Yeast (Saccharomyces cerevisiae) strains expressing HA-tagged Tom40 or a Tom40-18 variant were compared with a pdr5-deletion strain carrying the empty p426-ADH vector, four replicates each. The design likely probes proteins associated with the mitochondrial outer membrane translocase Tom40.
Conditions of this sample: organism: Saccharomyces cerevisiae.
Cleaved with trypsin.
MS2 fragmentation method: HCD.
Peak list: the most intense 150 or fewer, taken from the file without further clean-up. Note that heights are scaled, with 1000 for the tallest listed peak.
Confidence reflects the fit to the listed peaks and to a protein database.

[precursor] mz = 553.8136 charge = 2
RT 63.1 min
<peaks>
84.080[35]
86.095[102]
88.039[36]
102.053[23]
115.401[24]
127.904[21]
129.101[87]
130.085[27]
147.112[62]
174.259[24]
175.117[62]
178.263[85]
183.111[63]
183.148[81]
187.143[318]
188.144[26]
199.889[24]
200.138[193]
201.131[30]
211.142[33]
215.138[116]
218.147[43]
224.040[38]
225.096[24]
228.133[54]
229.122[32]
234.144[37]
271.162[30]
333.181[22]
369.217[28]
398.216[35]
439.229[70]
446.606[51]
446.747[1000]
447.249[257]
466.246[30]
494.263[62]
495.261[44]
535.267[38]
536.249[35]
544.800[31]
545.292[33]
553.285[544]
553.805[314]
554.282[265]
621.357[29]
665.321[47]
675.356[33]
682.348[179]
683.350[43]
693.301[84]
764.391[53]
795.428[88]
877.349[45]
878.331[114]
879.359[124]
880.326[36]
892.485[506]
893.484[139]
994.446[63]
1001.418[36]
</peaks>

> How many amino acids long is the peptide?
Length: 9 residues.

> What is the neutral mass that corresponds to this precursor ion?
Mass (neutral) 1105.613 Da, computed as (m/z − 1.00728) × 2.

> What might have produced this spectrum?
* TLPLKDYTR | highly likely

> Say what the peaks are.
{"175.12": "y1", "439.23": "y3", "682.35": "y5", "795.43": "y6", "398.22": "y6^2+", "892.49": "y7", "446.75": "y7^2+", "215.14": "b2", "536.25": "y4-H2O", "665.32": "y5-NH3", "187.14": "a2", "544.80": "parent-H2O^2+", "545.29": "parent-NH3^2+", "183.15": "int(LP-CO)", "211.14": "int(LP)", "84.08": "K-NH3 immonium", "86.10": "L/I immonium", "88.04": "D immonium", "188.14": "a2 M+1", "447.25": "y7^2+ M+1", "683.35": "y5 M+1", "893.48": "y7 M+1"}

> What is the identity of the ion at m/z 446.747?
m/z: 446.747 | Ion: y7^2+ | Description: the last 7 residues (PLKDYTR), charge 2+

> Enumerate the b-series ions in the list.
b2.

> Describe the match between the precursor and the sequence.
m/z calculated: 553.8139. Resulting error: -0.5 ppm.